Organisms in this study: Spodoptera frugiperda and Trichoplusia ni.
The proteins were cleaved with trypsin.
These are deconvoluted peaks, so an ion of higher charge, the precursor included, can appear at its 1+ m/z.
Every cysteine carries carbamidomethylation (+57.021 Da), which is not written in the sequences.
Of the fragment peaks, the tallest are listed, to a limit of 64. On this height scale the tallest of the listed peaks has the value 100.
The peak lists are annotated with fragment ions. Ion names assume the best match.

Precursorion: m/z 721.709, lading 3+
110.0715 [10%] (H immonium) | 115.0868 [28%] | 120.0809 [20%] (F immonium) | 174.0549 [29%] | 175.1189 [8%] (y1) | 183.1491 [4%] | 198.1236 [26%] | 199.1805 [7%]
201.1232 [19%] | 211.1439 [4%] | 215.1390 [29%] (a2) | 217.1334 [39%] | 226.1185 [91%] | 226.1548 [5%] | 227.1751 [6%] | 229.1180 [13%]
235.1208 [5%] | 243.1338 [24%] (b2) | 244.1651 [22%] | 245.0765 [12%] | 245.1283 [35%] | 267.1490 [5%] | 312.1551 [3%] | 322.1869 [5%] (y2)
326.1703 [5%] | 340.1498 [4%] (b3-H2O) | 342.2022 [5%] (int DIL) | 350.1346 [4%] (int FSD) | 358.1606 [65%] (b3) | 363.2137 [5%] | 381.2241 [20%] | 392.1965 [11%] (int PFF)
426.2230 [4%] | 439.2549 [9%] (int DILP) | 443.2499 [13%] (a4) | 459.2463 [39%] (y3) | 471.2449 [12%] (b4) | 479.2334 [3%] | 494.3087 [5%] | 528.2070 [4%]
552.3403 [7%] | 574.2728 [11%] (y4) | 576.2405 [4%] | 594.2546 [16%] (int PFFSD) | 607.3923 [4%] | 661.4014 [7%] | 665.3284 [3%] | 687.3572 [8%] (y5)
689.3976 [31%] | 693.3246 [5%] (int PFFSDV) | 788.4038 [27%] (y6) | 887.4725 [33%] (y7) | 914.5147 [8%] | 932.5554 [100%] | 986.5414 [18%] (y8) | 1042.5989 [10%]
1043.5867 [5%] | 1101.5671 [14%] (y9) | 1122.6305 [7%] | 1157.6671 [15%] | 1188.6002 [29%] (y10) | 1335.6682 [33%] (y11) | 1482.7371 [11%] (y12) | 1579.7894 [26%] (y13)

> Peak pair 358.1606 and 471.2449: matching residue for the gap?
The step is 113.0843; leucine or isoleucine (L/I) has residue mass 113.0841 and matches it.

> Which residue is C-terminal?
It is arginine (R).

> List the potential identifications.
IEDILPFFSDVVTIDHFR
Assignment confidence: confident, 99%

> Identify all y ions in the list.
y1, y2, y3, y4, y5, y6, y7, y8, y9, y10, y11, y12 and y13.

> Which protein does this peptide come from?
Vacuolar protein sorting-associated protein 18 homolog (LOC118264090, A0A9R0E9Y4, Spodoptera frugiperda), residues 807 to 824; the same sequence is also encoded elsewhere (other genes: 2).

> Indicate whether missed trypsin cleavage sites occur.
None were missed.